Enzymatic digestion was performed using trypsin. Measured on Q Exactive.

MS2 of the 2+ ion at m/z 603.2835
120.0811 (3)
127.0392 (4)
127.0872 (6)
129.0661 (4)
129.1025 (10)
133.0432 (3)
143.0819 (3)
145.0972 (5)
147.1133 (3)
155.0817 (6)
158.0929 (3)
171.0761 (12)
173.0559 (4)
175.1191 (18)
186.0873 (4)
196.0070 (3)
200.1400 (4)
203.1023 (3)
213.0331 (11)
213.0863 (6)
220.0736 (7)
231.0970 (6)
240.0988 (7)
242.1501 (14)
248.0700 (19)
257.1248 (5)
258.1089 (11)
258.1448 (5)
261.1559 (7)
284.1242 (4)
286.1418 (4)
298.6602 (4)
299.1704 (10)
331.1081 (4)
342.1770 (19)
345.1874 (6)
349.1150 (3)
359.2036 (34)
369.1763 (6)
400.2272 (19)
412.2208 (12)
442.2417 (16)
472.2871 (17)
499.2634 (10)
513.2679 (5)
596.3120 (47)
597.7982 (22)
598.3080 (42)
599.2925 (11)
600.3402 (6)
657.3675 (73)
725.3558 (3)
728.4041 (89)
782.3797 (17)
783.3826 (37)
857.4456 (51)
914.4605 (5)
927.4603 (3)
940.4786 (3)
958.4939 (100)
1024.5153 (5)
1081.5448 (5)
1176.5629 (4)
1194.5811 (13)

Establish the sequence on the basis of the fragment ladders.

For the precursor at m/z 603.2835 in charge state 2+, the neutral mass is 1204.552 Da.

Series: y; read from: C-terminus; start: water plus a proton (19.018):
y1 175.1191: +156.1013 = R
y3 359.2036: +184.0845 = a gap that could be P + S
y4 472.2871: +113.0835 = L/I
y5 600.3402: +128.0531 = Q
y6 657.3675: +57.0273 = G
y7 728.4041: +71.0366 = A
y8 857.4456: +129.0415 = E
y9 958.4939: +101.0483 = T
Interval from the last y ion to the full peptide (MH+): 247.07 = a gap that could be C(+57.02) + S

b series, read from the N-terminus, starting from a proton (1.007):
b2 248.0700: +247.0627 = a gap that could be C(+57.02) + S
b3 349.1150: +101.0450 = T

Combined: [gap 247.0627]TEAGQL[gap 184.0845]R. These steps give only the mass of each gap. Each L may be isoleucine.

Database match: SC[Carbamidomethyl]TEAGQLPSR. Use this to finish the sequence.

SC[Carbamidomethyl] accounts for the 247.0627 gap (calc. 247.063).
PS accounts for the 184.0845 gap (calc. 184.085).
Whole peptide: calculated 1204.551 Da, measured 1204.552.

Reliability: 0.99
Explained peaks:
958.4939,y9
728.4041,y7
657.3675,y6
857.4456,y8
359.2036,y3
342.1770,y3-NH3
248.0700,b2
175.1191,y1
472.2871,y4
242.1501,internal QL
258.1089,internal EAG
299.1704,internal GQL
220.0736,a2
240.0988,internal EAG-H2O
231.0970,internal TE
213.0863,internal TE-H2O
600.3402,y5
257.1248,internal AGQ
129.0661,internal AG
331.1081,b3-H2O
186.0873,internal GQ
158.0929,y1-NH3
203.1023,internal TE-CO
349.1150,b3
133.0432,imm(C(cam))
940.4786,y9-H2O